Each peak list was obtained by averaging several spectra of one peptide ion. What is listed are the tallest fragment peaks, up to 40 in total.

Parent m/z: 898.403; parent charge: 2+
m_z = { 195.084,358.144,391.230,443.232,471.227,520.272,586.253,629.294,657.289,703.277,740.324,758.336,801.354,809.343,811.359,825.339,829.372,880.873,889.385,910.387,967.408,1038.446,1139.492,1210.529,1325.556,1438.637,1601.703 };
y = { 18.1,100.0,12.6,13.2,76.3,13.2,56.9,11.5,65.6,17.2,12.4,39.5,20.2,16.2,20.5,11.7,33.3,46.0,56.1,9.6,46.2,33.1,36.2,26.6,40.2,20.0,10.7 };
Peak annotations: 391.230 = y3; 520.272 = y4; 809.343 = y6; 910.387 = y7; 967.408 = y8; 1038.446 = y9; 1139.492 = y10; 1210.529 = y11; 1325.556 = y12; 1438.637 = y13; 1601.703 = y14; 801.354 = y14++; 195.084 = b2; 358.144 = b3; 471.227 = b4; 586.253 = b5; 657.289 = b6; 758.336 = b7; 829.372 = b8; 703.277 = b13++; 825.339 = b15++; 740.324 = b7-H2O; 811.359 = b8-H2O; 443.232 = a4; 629.294 = a6; 889.385 = precursor-H2O++
Match: GHYLN(deam)ATAGTC(cam)EEMIK (near certain, 99%)
PTMs: deamidation on N5 and carbamidomethylation on C11
Formula: C75H118N20O27S2
Monoisotopic mass: 1794.7917 Da
Share of listed intensity explained: 95%
Bond coverage: 12 of 15
From protein: Ribulose bisphosphate carboxylase large chain (rbcL, P00874)
Organism: Zea mays

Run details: Origin (species): Zea mays. How were the ions fragmented? By CID.